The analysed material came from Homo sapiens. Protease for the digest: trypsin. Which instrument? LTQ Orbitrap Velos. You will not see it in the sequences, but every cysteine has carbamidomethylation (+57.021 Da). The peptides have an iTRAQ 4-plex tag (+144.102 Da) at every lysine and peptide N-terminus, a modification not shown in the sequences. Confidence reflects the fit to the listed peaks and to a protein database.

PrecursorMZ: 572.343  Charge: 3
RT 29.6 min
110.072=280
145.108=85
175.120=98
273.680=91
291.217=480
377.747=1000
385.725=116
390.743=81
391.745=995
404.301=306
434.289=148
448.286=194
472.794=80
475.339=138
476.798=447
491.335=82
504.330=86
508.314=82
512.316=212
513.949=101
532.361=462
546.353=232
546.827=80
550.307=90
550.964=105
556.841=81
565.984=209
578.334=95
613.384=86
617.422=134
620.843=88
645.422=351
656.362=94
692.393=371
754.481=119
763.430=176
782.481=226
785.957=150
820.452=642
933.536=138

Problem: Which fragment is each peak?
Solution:
291.217 → y1 +K
404.301 → y2 +L
475.339 → y3 +A
532.361 → y4 +G
692.393 → y5 +C
763.430 → y6 +A
820.452 → y7 +G
933.536 → y8 +L
546.353 → b2 +KE
273.680 → b2(2+)
645.422 → b3 +V
782.481 → b4 +H
391.745 → b4(2+)
448.286 → b5(2+) +L
476.798 → b6(2+) +G
512.316 → b7(2+) +A
620.843 → b9(2+) +CG
656.362 → b10(2+) +A
617.422 → a3
754.481 → a4
110.072 → imm(H)

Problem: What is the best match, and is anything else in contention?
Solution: KEVHLGACGALK
Certainty: probable, 90%
Competing matches: n/a

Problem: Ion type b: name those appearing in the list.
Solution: b2, b3, b4, b5, b6, b7, b9 and b10.